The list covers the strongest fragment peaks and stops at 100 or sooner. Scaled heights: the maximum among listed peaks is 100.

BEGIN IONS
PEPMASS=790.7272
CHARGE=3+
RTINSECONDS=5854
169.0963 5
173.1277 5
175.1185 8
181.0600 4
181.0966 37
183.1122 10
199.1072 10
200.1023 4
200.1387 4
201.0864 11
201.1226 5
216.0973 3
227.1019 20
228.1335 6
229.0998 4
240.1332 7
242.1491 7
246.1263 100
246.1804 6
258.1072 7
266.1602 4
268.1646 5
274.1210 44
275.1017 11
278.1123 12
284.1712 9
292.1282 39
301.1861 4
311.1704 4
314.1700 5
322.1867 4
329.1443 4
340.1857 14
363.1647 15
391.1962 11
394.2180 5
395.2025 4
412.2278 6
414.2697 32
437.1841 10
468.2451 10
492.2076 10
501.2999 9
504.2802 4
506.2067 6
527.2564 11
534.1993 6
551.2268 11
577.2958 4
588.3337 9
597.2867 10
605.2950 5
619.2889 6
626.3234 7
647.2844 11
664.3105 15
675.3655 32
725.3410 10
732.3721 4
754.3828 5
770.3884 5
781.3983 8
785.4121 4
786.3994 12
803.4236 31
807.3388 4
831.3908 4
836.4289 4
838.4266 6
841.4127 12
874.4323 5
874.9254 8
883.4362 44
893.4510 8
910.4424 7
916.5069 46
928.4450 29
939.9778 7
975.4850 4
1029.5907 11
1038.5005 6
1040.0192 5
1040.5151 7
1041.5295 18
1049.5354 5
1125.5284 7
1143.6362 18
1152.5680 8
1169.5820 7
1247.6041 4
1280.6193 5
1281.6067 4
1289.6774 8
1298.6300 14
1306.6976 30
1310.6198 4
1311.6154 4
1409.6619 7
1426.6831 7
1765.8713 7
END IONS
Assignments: y2 = 284.17, y3 = 412.23, y4 = 527.26, y5 = 626.32, y6 = 754.38, y7 = 841.41, y8 = 928.45, y9 = 1041.53, y10 = 1169.58, y11 = 1298.63, y12 = 1426.68, y13++ = 770.39, y15 = 1765.87, y15++ = 883.44, y16++ = 939.98, y18++ = 1040.02, b2 = 292.13, b3 = 363.16, b4 = 492.21, b5 = 605.30, b7 = 831.39, y2-H2O = 266.16, y3-H2O = 394.22, y3-NH3 = 395.20, y8-H2O = 910.44, y10-NH3 = 1152.57, y11-H2O = 1280.62, y11-NH3 = 1281.61, y12-NH3 = 1409.66, y15-H2O++ = 874.43, y15-NH3++ = 874.93, b2-H2O = 274.12, b2-NH3 = 275.10, b11-H2O = 1311.62, a5 = 577.30, int. AEI = 314.17, int. QAE = 329.14, int. EIP = 340.19, int. PELQ = 468.25, int. PELQE = 597.29, int. PELQEQ = 725.34, y18++ isotope = 1040.52
Candidate sequences:
#1 YQAEIPELQEQLSSQVDQHK: confident
Bond coverage: 16 of 19
Species: Sparus aurata
Observed mass: 2369.160 Da
Residues whose order the peaks leave open: Y1-Q2, P6-E7, H19-K20

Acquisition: The analysed material came from Sparus aurata. The sample: material: skin mucus; treatment: hypoxia. Digestion: trypsin. Tandem mass spectra were obtained on Q Exactive.